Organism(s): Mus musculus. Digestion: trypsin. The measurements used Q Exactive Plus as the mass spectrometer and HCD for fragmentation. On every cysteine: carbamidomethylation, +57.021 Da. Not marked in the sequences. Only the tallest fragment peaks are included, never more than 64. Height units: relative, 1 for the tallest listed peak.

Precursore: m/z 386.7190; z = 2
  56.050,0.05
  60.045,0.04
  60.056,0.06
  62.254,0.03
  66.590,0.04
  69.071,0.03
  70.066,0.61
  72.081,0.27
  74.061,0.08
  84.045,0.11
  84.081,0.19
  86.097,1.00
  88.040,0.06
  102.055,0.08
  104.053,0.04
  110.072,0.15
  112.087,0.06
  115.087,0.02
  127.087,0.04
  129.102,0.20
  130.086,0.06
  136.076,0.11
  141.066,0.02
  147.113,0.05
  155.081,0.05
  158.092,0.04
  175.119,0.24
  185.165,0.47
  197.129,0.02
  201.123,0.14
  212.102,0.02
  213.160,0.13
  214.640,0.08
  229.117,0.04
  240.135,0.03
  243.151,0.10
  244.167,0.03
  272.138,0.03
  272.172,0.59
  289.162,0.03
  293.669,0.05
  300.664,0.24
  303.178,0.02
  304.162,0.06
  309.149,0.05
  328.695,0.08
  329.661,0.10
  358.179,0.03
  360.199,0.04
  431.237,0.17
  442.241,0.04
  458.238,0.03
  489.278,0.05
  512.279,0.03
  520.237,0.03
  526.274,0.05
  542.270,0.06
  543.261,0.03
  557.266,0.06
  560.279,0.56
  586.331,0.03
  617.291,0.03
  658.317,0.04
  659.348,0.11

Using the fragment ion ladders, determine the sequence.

Precursor: m/z 386.7190; charge: 2+; neutral mass: 771.423 Da.

y ladder (C-terminus first), start = water + proton (19.018):
y1 175.119: +156.101 = R
y2 289.162: +114.043 = N
y3 360.199: +71.037 = A
y4 431.237: +71.038 = A
y5 560.279: +129.042 = E
y6 659.348: +99.069 = V
Final y -> MH+: 113.08 = L/I

Matched to IVEAANR, 771.424 Da calc. These steps cannot tell L from I.

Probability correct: 0.99
Peaks accounted for: 175.119 -> y1 +R, 289.162 -> y2 +N, 360.199 -> y3 +A, 431.237 -> y4 +A, 560.279 -> y5 +E, 659.348 -> y6 +V, 213.160 -> b2 +IV, 158.092 -> y1-NH3, 272.138 -> y2-NH3, 542.270 -> y5-H2O, 185.165 -> a2, 201.123 -> internal-VE-CO, 229.117 -> internal-VE, 72.081 -> V immonium, 84.045 -> E-H2O immonium, 86.097 -> L/I immonium, 102.055 -> E immonium, 112.087 -> R-NH3 immonium